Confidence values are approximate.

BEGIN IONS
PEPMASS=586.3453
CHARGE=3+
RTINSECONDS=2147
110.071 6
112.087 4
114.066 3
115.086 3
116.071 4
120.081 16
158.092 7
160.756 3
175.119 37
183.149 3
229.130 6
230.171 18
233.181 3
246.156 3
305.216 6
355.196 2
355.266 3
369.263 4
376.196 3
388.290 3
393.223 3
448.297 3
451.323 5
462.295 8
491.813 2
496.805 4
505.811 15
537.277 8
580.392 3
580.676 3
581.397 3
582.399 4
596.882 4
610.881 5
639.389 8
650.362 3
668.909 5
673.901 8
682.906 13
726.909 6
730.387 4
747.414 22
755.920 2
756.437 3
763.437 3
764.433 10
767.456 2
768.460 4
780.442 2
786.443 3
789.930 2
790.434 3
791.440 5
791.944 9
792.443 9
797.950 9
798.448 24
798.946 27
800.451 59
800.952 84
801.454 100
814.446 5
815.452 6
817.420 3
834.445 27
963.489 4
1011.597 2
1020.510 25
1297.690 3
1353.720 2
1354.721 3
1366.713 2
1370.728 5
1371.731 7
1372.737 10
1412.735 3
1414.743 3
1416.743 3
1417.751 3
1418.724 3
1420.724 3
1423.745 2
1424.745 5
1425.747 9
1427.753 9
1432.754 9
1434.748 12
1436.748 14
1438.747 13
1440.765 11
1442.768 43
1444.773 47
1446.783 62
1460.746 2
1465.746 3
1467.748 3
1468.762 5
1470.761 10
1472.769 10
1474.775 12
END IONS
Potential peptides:
1. [TMTpro]-K[TMTpro]GESPLGSFAR 99%
Theoretical neutral mass: 1756.0129 Da | Error: +0.7 ppm | Matched intensity: 24% | Cleavages seen: 10 of 10 | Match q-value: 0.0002 | Protein: Ankyrin repeat domain-containing protein 26 (ANKRD26, Q9UPS8) | Neutral mass: 1756.014 Da
Assignments: 175.119 y1; 246.156 y2; 393.223 y3; 537.277 y5; 650.362 y6; 747.414 y7; 834.445 y8; 963.489 y9; 1020.510 y10; 369.263 b1^2+; 462.295 b3^2+; 505.811 b4^2+; 610.881 b6^2+; 639.389 b7^2+; 682.906 b8^2+; 756.437 b9^2+; 158.092 y1-NH3; 229.130 y2-NH3; 376.196 y3-NH3; 730.387 y7-NH3; 817.420 y8-NH3; 496.805 b4-H2O^2+; 673.901 b8-H2O^2+; 580.676 prec-NH3^3+; 355.196 internal SPLG; 112.087 R-NH3 immonium; 120.081 F immonium; 305.216 cleaved tag

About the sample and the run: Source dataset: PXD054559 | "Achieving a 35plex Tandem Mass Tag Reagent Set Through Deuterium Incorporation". This one is from Homo sapiens. Experimental condition: material: cells. The enzyme used for digestion was trypsin. Peptide fragmentation: HCD.